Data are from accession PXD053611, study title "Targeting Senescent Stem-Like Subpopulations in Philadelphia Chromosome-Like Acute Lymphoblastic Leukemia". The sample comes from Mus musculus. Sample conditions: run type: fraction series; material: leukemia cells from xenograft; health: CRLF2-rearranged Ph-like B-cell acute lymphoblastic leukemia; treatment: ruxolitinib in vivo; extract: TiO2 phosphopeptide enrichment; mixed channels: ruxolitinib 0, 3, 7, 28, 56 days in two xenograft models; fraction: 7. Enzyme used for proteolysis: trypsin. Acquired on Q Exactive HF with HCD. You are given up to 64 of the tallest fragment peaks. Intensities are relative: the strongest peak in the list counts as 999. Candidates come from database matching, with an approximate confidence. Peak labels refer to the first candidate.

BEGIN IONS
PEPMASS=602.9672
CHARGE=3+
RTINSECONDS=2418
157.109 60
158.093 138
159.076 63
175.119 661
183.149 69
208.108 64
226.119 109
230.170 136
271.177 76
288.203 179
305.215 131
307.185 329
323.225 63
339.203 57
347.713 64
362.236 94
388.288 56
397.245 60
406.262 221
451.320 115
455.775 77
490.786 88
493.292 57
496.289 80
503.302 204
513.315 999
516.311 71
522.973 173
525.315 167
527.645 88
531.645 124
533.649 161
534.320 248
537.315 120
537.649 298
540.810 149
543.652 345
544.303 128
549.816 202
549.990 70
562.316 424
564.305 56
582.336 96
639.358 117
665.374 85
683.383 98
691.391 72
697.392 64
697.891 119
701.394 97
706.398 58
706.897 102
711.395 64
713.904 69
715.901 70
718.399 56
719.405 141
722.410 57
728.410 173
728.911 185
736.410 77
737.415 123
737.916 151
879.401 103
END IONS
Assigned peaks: 175.119 [y1], 288.203 [y2], 513.315 [y4], 406.262 [b1], 493.292 [b2], 157.109 [y1-H2O], 158.093 [y1-NH3], 271.177 [y2-NH3], 496.289 [y4-NH3], 582.336 [y5-H3PO4], 683.383 [y6-H3PO4], 525.315 [y9-H3PO4++], 562.316 [b3-H3PO4], 339.203 [int PQL], 305.215 [tag ion]
Proposed sequence: [+304.2071]-TSS[+79.9663]PLRTS[+79.9663]PQLR
Confidence: 95%
Formula: C64[13C]7H126N20[15N]2O28P2
Error: +1.9 ppm
Bonds covered: 5 of 11
Precursor neutral mass: 1805.880 Da
Residues whose order the peaks leave open: S3-S8, P9-Q10